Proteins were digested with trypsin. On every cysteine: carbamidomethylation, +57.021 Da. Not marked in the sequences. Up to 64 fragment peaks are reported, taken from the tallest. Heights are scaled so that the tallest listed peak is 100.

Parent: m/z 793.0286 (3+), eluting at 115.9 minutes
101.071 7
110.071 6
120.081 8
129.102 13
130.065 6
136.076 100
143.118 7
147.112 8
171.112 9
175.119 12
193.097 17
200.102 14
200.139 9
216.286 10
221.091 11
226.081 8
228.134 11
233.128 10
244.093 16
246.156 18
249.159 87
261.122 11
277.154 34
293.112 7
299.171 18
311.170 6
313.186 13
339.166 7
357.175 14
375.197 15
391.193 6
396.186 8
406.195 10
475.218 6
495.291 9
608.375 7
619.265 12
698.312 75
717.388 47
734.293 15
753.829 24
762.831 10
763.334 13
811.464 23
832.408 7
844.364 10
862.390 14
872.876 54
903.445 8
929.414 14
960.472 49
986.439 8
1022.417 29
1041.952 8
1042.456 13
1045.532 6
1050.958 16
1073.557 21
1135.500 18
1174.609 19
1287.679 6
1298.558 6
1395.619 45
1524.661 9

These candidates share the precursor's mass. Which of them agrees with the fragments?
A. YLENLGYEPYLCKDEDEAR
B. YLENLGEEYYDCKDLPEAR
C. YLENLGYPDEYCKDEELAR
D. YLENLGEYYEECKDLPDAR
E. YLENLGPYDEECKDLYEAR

Answer A: YLENLGYEPYLCKDEDEAR.

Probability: 99%
Marked peaks:
- 136.076: imm(Y)
- 249.159: a2
- 698.312: y11^2+
- 872.876: y14^2+
- 1395.619: y11
- 277.154: b2
- 1022.417: y8
- 753.829: y12-H2O^2+
- 246.156: y2
- 1135.500: y9
- 193.097: GY-CO internal
- 244.093: EN internal
- 1050.958: y17^2+
- 375.197: y3
- 734.293: y6
- 929.414: y15^2+
- 862.390: y7
- 357.175: LEN internal
- 1042.456: y17-NH3^2+
- 763.334: y12^2+ isotope
- 619.265: y5
- 175.119: y1
- 228.134: NL internal
- 261.122: PY internal
- 221.091: GY internal
- 406.195: b3
- 844.364: y13^2+
- 762.831: y12^2+
- 233.128: PY-CO internal
- 1524.661: y12
- 171.112: LG internal
- 200.139: NL-CO internal
- 1041.952: y17-H2O^2+
- 986.439: y16^2+
- 226.081: EN-H2O internal
- 293.112: YE internal
- 143.118: LG-CO internal
- 339.166: LEN-H2O internal
- 1298.558: y10